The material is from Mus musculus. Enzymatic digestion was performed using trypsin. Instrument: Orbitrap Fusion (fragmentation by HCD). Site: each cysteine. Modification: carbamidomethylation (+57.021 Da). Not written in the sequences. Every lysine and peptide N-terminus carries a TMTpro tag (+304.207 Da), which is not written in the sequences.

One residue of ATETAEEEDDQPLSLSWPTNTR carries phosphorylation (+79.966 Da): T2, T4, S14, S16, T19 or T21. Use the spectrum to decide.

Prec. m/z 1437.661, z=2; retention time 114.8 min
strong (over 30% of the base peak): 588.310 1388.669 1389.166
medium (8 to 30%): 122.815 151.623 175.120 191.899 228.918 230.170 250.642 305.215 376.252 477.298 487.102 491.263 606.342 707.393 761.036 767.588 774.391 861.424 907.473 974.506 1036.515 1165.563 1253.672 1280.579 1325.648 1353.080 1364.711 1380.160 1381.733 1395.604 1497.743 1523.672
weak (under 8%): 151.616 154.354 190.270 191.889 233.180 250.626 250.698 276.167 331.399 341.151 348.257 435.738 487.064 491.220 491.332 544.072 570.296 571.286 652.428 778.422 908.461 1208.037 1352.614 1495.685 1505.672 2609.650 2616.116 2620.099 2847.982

The answer is S14, corresponding to ATETAEEEDDQPLS(+79.97)LSWPTNTR. There is a fit between y7 at 861.424 and y8 at 974.506 and S14, and none between y7 at 861.424 and y8 at 974.506 and S16. Agreement with y4 at 491.263, y5 at 588.310 and y7 at 861.424 is found for S14 but not for T19. Evidence: y4 at 491.263, y5 at 588.310 and y7 at 861.424. Fits S14. Does not fit T21.

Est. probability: 99%
Ions assigned:
175.120  y1
276.167  y2
305.215  tag ion
348.257  a1
376.252  b1
477.298  b2
491.263  y4
570.296  y5-H2O
571.286  y5-NH3
588.310  y5
606.342  b3
707.393  b4
774.391  y6
778.422  b5
861.424  y7
907.473  b6
974.506  y8
1036.515  b7
1165.563  b8
1253.672  y11-H3PO4
1280.579  b9
1381.733  y12-H3PO4
1388.669  p-H3PO4^2
1389.166  p-H3PO4^2 M+1
1395.604  b10
1505.672  b11-H2O
1523.672  b11